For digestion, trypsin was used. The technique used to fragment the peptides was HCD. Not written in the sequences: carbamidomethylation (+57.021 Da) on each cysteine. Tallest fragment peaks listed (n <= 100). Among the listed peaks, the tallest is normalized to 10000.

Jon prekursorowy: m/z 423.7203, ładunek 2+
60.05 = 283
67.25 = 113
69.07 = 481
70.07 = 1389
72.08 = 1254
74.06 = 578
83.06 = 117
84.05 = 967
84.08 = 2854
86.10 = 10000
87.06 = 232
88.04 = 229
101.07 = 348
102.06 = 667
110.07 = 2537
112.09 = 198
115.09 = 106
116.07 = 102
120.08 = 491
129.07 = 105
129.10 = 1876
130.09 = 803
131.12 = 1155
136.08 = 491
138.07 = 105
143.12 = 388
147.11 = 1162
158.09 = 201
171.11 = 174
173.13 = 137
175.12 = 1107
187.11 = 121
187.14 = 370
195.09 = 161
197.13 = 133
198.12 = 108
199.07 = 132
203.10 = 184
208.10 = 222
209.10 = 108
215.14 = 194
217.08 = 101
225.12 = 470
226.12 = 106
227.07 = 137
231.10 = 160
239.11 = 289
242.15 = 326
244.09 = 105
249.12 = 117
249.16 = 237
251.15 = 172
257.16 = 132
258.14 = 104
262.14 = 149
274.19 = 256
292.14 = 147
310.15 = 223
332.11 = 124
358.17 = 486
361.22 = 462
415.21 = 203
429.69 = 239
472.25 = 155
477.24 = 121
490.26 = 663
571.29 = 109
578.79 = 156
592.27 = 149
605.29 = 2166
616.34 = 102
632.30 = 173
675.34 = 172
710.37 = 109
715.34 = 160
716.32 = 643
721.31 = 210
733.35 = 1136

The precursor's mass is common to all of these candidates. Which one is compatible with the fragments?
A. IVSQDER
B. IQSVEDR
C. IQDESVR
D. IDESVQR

C fits best. Looking at matched b and y ions, we get 2 for A, 4 for B, 7 for C and 2 for D.

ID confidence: confident, 99%
Fragment assignments:
  86.10 L/I immonium
  605.29 y5
  72.08 V immonium
  733.35 y6
  175.12 y1
  84.05 E-H2O immonium
  102.06 E immonium
  490.26 y4
  716.32 y6-NH3
  358.17 y6-H2O++
  225.12 b2-NH3
  361.22 y3
  101.07 Q immonium
  242.15 b2
  60.05 S immonium
  274.19 y2
  88.04 D immonium
  158.09 y1-NH3
  112.09 R-NH3 immonium
  715.34 y6-H2O
  472.25 y4-H2O
  257.16 y2-NH3
  199.07 int(ES-H2O)
  332.11 int(DES)
  187.11 int(SV)
  244.09 int(QD)
  217.08 int(ES)